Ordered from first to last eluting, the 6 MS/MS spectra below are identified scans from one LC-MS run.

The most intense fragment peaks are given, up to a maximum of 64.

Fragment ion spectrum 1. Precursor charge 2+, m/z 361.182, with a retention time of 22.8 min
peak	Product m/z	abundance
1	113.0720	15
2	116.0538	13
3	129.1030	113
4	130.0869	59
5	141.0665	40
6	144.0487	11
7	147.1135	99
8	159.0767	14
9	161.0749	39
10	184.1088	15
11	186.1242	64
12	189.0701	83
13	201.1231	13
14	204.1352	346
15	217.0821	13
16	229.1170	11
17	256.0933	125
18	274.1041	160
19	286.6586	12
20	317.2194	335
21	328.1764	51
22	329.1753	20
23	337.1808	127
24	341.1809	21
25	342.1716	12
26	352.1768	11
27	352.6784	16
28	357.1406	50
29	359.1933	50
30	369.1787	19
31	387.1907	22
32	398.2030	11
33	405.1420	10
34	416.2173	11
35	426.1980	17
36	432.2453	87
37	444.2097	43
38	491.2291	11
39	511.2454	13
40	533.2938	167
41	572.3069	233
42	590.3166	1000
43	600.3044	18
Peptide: MGTDLGK [99%]
Bond coverage: 6 of 6
Source protein: Mitogen-activated protein kinase 12 (MAPK12, P53778)
Residues the ladder does not order: none
Fragment ions: 147.11 y1 | 204.14 y2 | 317.22 y3 | 432.25 y4 | 533.29 y5 | 590.32 y6 | 189.07 b2 | 405.14 b4 | 129.10 y1-H2O | 130.09 y1-NH3 | 186.12 y2-H2O | 572.31 y6-H2O | 286.66 y6-H2O++ | 161.07 a2 | 352.18 precursor-H2O++ | 141.07 internal GT-H2O | 159.08 internal GT | 201.12 internal DL-CO | 217.08 internal TD | 229.12 internal DL | 256.09 internal GTD-H2O | 274.10 internal GTD | 387.19 internal GTDL

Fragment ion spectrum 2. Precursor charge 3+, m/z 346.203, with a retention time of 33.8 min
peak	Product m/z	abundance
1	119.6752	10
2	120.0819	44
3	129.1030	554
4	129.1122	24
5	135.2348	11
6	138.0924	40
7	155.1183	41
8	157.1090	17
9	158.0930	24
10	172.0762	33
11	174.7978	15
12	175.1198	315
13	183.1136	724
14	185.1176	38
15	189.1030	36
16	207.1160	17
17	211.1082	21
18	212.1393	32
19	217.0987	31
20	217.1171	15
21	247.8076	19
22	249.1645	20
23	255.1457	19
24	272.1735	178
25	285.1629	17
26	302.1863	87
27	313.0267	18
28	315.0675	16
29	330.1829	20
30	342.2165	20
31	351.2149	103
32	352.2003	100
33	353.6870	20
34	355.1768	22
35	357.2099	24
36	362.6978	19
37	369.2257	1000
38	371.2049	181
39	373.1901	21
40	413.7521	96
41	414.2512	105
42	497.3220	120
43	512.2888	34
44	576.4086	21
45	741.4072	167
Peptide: [Acetyl]-RPFPKPPR [85%]
Bond coverage: 4 of 7
Residues the ladder does not order: R1-P4
Fragment ions: 175.12 y1 | 272.17 y2 | 369.23 y3 | 185.12 y3++ | 497.32 y4 | 249.16 y4++ | 157.11 y1-H2O | 158.09 y1-NH3 | 255.15 y2-NH3 | 351.21 y3-H2O | 352.20 y3-NH3 | 120.08 immonium F

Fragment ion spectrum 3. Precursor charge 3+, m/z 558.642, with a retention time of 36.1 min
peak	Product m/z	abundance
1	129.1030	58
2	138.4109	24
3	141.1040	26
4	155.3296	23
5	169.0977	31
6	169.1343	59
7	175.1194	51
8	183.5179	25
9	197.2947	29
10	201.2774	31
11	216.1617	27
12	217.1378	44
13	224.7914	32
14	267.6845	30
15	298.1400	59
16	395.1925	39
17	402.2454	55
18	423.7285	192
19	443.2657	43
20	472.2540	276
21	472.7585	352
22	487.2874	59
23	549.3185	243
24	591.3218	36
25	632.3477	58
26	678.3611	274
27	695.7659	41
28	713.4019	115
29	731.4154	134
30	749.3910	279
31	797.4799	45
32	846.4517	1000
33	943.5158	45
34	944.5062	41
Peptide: IMKVTGTPPAEFVQR [99%]
Bond coverage: 7 of 14
Source protein: Mitogen-activated protein kinase 12 (MAPK12, P53778)
Residues the ladder does not order: I1-T7, V13-Q14
Fragment ions: 175.12 y1 | 402.25 y3 | 549.32 y4 | 678.36 y5 | 749.39 y6 | 846.45 y7 | 423.73 y7++ | 943.52 y8 | 472.25 y8++ | 731.42 b7 | 713.40 b7-H2O | 217.14 a2 | 141.10 internal PA-CO | 169.10 internal PA | 298.14 internal PAE | 395.19 internal PPAE

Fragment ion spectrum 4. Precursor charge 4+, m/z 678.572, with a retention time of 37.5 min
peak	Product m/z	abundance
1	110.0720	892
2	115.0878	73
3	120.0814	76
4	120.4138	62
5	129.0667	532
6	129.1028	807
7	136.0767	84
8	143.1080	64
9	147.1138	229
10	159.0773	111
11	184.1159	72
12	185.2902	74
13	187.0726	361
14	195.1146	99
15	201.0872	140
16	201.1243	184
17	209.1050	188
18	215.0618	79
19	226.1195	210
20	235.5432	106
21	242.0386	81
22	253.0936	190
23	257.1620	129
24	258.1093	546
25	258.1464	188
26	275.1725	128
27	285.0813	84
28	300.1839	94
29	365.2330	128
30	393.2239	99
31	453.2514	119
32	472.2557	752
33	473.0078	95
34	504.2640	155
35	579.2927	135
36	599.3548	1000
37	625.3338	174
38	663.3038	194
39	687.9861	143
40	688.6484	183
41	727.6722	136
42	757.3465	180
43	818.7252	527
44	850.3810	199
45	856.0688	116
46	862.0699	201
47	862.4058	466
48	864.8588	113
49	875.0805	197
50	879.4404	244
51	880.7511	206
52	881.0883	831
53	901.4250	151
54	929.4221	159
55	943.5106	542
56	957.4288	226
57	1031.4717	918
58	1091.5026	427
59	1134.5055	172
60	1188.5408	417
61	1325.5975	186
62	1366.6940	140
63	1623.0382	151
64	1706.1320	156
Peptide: AGEALAHPYFESLHDTEDEPQVQK [90%]
Bond coverage: 11 of 23
Source protein: Mitogen-activated protein kinase 12 (MAPK12, P53778)
Residues the ladder does not order: A4-L5, A6-H7, P8-Y9, F10-L13, D15-E19, P20-V22
Fragment ions: 147.11 y1 | 275.17 y2 | 599.35 y5 | 300.18 y5++ | 1188.54 y10 | 1325.60 y11 | 663.30 y11++ | 901.43 y15++ | 1031.47 y17++ | 687.99 y17+++ | 757.35 y19+++ | 818.73 y21+++ | 880.75 y23+++ | 129.07 b2 | 258.11 b3 | 129.10 y1-H2O | 257.16 y2-H2O | 258.15 y2-NH3 | 1091.50 y18-NH3++ | 159.08 internal GE-CO | 187.07 internal GE | 201.09 internal EA | 201.12 internal SL | 209.11 internal AH | 226.12 internal PQ | 253.09 internal HD | 393.22 internal ALAH | 110.07 immonium H | 120.08 immonium F | 136.08 immonium Y

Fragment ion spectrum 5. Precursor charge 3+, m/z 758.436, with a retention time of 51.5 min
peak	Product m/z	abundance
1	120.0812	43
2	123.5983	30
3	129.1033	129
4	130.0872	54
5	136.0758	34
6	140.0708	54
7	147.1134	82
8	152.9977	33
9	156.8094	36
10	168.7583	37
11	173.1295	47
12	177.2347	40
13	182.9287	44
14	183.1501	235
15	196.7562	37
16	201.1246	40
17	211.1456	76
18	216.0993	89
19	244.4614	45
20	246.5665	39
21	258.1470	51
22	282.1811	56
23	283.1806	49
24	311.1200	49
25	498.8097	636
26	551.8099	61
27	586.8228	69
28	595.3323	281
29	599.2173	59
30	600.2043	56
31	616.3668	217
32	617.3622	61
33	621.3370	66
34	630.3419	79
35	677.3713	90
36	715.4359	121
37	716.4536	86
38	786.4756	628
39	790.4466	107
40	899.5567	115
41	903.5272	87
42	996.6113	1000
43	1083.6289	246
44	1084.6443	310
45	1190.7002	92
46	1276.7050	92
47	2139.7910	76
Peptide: KKDFASILTNASPLAVNLLEK via the M+1 peak [90%]
Bond coverage: 11 of 20
Source protein: Mitogen-activated protein kinase 12 (MAPK12, P53778)
Residues the ladder does not order: D3-S6, T9-A11, N17-E20
Fragment ions: 147.11 y1 | 616.37 y5 | 715.44 y6 | 786.48 y7 | 899.56 y8 | 996.61 y9 | 498.81 y9++ | 1083.63 y10 | 129.10 b2++ | 677.37 b6 | 790.45 b7 | 903.53 b8 | 595.33 b11++ | 1276.71 b12 | 130.09 y1-NH3 | 258.15 y2-H2O | 586.82 b11-NH3++ | 630.34 b12-NH3++ | 173.13 internal SI-CO | 183.15 internal PL-CO | 201.12 internal SI | 211.15 internal PL | 216.10 internal TN | 282.18 internal PLA | 120.08 immonium F

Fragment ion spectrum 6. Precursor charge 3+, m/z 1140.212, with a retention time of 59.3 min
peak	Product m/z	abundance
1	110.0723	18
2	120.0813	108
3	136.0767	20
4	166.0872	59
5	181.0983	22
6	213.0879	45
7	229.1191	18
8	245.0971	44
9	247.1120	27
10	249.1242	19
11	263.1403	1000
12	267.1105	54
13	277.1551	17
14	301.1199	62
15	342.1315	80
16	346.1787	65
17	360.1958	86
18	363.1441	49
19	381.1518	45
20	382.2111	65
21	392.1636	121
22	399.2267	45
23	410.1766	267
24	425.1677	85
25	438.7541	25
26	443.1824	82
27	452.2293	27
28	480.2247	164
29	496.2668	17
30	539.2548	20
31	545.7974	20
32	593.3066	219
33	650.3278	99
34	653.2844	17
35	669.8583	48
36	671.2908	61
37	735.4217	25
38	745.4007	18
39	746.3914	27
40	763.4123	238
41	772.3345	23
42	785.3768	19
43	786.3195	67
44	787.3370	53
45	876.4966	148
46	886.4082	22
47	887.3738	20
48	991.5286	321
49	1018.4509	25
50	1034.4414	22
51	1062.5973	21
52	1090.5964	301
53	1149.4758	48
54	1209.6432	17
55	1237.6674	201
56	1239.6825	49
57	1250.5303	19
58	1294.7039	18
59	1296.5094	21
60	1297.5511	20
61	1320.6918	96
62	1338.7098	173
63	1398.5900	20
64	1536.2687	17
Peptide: HENVIGLLDVFTPDETLDDFTDFYLVM[Oxidation]PF [99%]
Bond coverage: 14 of 28
Source protein: Mitogen-activated protein kinase 12 (MAPK12, P53778)
Residues the ladder does not order: H1-E2, P13-V26
Fragment ions: 166.09 y1 | 263.14 y2 | 410.18 y3 | 267.11 b2 | 381.15 b3 | 480.22 b4 | 593.31 b5 | 650.33 b6 | 763.41 b7 | 382.21 b7++ | 876.50 b8 | 438.75 b8++ | 991.53 b9 | 496.27 b9++ | 1090.60 b10 | 545.80 b10++ | 1237.67 b11 | 1338.71 b12 | 669.86 b12++ | 346.18 y3-CH4SO | 392.16 y3-H2O | 363.14 b3-H2O | 745.40 b7-H2O | 746.39 b7-NH3 | 1320.69 b12-H2O | 452.23 a4 | 735.42 a7 | 1062.60 a10 | 213.09 internal PD | 229.12 internal LD | 245.10 internal M[Oxidation]P | 247.11 internal VM[Oxidation] | 249.12 internal FT | 277.16 internal YL | 342.13 internal PDE | 360.20 internal LVM[Oxidation] | 399.23 internal GLLD | 443.18 internal TPDE | 539.25 internal DFYL | 671.29 internal PDETLD | 110.07 immonium H | 120.08 immonium F | 136.08 immonium Y

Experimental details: Species sampled: Homo sapiens. Fragmentation = HCD.